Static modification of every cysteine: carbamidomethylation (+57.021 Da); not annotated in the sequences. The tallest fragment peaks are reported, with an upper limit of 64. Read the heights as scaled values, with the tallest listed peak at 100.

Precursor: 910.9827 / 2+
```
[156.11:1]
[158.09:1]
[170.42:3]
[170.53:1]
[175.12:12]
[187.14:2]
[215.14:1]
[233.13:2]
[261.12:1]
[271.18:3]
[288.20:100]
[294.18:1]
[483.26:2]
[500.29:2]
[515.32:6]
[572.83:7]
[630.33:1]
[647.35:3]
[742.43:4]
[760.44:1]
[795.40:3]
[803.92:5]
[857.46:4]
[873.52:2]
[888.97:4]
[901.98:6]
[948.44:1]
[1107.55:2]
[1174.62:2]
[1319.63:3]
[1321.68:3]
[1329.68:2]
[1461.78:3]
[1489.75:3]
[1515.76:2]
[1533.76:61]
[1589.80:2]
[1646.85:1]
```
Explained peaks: y1 = 175.12; y2 = 288.20; y4 = 500.29; y5 = 647.35; y6 = 760.44; y7 = 873.52; y8++ = 515.32; y9++ = 572.83; y13++ = 803.92; b2 = 215.14; b8 = 948.44; b10 = 1174.62; b11 = 1321.68; b13 = 1533.76; b14 = 1646.85; y1-NH3 = 158.09; y2-NH3 = 271.18; y4-NH3 = 483.26; y6-H2O = 742.43; y11-NH3 = 1329.68; y13-NH3 = 1589.80; y13-NH3++ = 795.40; b3-H2O = 294.18; b13-H2O = 1515.76; a2 = 187.14; prec-H2O++ = 901.98; internal PY-CO = 233.13; internal PY = 261.12
Proposed peptide: LTPYSDDRLIFPDIR - firm, 99%
Modified residues: none; Chemical formula: C83H129N21O25; Intensity explained: 91%; Protein: tyrosinase (A0A8R2R5Q3); Measured neutral mass: 1819.951 Da

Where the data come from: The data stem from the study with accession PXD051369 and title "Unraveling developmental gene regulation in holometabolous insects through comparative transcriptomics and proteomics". Sampled organism(s): Bombyx mori. Digested with trypsin. Mass spectrometer Orbitrap Exploris 480, fragmentation HCD.